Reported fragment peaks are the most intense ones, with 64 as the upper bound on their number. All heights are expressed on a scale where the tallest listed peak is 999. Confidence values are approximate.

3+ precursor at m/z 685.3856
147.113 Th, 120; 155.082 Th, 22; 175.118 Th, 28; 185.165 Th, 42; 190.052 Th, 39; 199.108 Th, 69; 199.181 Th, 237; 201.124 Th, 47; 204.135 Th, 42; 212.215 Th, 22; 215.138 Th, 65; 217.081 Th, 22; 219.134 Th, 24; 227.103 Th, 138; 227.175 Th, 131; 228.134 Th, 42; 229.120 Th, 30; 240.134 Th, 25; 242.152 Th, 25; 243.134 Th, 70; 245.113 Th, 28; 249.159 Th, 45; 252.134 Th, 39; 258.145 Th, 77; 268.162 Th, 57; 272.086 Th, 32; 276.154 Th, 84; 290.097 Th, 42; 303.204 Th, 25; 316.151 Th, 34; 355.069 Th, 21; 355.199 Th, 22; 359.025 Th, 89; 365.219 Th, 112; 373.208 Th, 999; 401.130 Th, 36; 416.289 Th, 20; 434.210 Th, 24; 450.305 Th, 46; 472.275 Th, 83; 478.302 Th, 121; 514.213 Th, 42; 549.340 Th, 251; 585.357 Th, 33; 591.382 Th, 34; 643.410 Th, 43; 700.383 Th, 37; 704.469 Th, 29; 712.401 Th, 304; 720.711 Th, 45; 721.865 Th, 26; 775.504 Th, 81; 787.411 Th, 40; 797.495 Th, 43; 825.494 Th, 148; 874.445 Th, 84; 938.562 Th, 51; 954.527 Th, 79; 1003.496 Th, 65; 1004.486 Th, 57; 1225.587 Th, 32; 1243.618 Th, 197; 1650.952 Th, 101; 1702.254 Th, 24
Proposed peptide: ILPPGLLAYLESSDLVPEK - confident, 99%
Modified residues: none
Calculated mass: 2053.1347 Da
Precursor mass error: +0.1 ppm
Share of listed intensity explained: 65%
Cleavages seen: 15 of 18
Source protein: DnaJ homolog subfamily C member 13 (DNAJC13, O75165)
Precursor neutral mass: 2053.135 Da
Order not fixed by the main ion series: P3-G5
Peak annotations:
  147.113 y1
  155.082 int. PG
  199.108 int. PE-CO
  199.181 a2
  215.138 int. LE-CO
  217.081 int. ES
  227.103 int. PE
  227.175 b2
  243.134 int. LE
  252.134 int. PPG
  258.145 y2-H2O
  268.162 int. PGL
  272.086 int. SSD-H2O
  276.154 y2
  290.097 int. SSD
  316.151 int. SDL
  355.199 y3-H2O
  365.219 int. LPPG
  373.208 y3
  450.305 a5
  472.275 y4
  478.302 b5
  549.340 int. PPGLLA
  585.357 y5
  591.382 b6
  700.383 y6
  704.469 b7
  775.504 b8
  787.411 y7
  874.445 y8
  938.562 b9
  1003.496 y9

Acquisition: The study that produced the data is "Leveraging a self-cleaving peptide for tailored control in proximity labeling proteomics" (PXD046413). Species sampled: Homo sapiens. Sample conditions: material: cells; extract: streptavidin pull-down of biotinylated proteins. The peptides come from proteins digested with trypsin. MS instrument: Q Exactive HF. Peaks come from MaxQuant's processed lists, in which most multiply charged fragments are given as 1+.